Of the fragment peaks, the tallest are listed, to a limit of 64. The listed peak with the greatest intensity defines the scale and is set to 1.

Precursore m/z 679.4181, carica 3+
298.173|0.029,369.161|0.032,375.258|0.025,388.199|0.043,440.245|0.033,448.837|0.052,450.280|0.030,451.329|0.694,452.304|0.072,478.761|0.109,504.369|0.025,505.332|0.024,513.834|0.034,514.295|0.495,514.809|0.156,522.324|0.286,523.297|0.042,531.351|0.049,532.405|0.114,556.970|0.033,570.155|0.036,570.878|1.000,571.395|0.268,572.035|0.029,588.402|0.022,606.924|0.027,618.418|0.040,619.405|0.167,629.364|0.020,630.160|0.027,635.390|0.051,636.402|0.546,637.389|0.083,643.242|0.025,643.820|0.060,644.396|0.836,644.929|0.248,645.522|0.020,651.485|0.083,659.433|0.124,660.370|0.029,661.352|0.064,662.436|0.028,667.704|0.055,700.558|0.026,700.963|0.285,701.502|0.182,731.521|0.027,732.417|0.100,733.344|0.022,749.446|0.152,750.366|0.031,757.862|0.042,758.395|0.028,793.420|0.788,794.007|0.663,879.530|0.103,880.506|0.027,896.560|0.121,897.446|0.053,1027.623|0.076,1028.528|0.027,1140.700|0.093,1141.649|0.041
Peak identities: 451.33 (y1) | 636.40 (y3) | 375.26 (y4²⁺) | 896.56 (y5) | 505.33 (y6²⁺) | 588.40 (b3) | 659.43 (b4) | 1027.62 (b8) | 1140.70 (b9) | 879.53 (y5-NH3)
Ranked matches:
1. [TMTpro]-ALVAPAEAIFLNAK[TMTpro], 99%
Formula: C83[13C]14H160N18[15N]4O24; Error: -0.1 ppm; Share of listed intensity explained: 20%; Bond coverage: 7 of 13; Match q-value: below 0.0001; Protein match: Ribosome-binding ATPase YchF (ychF, A0ABY3WKI1); Protein's organism: Streptomyces formicae; Precursor neutral mass: 2035.232 Da

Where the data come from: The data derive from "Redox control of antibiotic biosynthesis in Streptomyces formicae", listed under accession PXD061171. The sample is from Streptomyces formicae. Sample details: material: whole-cell biomass; medium: SFM agar; time: 5 days growth. Protease used: trypsin. MS/MS on Orbitrap Eclipse, fragmentation by CID.